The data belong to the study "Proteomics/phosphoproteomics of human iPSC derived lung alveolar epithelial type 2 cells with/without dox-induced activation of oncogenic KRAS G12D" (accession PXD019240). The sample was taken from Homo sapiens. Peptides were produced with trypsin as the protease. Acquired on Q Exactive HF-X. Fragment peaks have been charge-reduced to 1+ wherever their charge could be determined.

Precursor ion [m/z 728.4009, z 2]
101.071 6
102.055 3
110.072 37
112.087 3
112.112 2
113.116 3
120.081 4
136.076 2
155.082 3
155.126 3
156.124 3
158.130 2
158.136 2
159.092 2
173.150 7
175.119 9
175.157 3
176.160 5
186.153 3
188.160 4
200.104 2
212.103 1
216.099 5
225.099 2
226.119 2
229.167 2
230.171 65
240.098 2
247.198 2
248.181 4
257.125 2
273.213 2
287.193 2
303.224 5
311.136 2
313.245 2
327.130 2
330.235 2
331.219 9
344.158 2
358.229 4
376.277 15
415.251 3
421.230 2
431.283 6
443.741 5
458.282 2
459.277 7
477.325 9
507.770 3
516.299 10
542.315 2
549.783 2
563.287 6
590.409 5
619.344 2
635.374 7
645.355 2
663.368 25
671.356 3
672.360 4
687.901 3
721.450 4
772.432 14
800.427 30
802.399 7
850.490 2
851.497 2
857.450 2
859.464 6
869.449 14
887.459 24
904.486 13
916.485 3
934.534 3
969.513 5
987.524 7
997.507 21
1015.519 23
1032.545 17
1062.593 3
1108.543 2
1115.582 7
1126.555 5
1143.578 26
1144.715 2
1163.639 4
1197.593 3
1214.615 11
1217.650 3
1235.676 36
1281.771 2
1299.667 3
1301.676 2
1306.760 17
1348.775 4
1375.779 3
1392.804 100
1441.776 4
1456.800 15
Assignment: [+229.1629]-TQM[+15.9949]EMLTK[+229.1629]
Probability correct: 90%
PTMs: a TMT 6/10/11-plex tag on the N-terminus, oxidation on M3 and a TMT 6/10/11-plex tag on K8
Chemical formula: C56[13C]8H112N12[15N]2O19S2
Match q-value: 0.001
Protein match: DNA repair protein RAD50 (RAD50, Q92878)
Position in protein: 536-543
Taxon: Homo sapiens
Precursor neutral mass: 1454.787 Da
Order taken from the database: none
Fragment ions:
101.071  Q immonium
102.055  E immonium
230.171  whole tag
303.224  a1
331.219  b1
376.277  y1
431.283  a2
459.277  b2
477.325  y2
542.315  b3-CH4SO
590.409  y3
671.356  b4-CH4SO
721.450  y4
802.399  b5-CH4SO
850.490  y5